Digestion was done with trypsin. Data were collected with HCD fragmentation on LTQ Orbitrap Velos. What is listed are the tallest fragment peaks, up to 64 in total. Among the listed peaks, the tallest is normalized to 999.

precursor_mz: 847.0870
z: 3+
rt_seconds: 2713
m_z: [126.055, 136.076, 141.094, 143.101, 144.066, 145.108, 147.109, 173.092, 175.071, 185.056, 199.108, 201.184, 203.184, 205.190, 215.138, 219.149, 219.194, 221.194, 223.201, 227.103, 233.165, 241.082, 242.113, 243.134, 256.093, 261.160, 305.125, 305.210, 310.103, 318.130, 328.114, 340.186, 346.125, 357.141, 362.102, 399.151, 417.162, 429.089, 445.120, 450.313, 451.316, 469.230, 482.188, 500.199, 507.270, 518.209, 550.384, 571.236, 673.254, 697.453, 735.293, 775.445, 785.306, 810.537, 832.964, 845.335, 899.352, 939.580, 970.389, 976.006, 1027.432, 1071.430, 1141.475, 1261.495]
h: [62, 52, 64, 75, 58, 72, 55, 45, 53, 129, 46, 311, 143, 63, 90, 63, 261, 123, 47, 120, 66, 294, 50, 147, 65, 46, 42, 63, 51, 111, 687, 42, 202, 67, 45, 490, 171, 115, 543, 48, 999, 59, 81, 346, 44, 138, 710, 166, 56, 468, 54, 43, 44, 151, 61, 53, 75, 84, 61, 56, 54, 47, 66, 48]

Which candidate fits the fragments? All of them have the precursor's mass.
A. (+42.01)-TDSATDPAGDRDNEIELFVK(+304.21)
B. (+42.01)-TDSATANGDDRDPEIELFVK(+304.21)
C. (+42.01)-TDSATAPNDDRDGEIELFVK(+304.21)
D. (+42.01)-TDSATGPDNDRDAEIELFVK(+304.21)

Best fit: B

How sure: near certain
Labelled peaks: 144.066 [b1]; 173.092 [int. AT]; 199.108 [int. PE-28]; 215.138 [int. EI-28]; 227.103 [int. PE]; 233.165 [int. LF-28]; 241.082 [b2-18]; 243.134 [int. EI]; 261.160 [int. LF]; 305.210 [whole tag]; 318.130 [a3]; 328.114 [b3-18]; 340.186 [int. PEI]; 346.125 [b3]; 399.151 [b4-18]; 417.162 [b4]; 451.316 [y1]; 469.230 [int. PEIE]; 500.199 [b5-18]; 518.209 [b5]; 550.384 [y2]; 571.236 [b6-18]; 697.453 [y3]; 735.293 [b14-18^2]; 775.445 [y10^2]; 810.537 [y4]; 832.964 [y11^2]; 939.580 [y5]; 976.006 [y14^2]; 1261.495 [b12]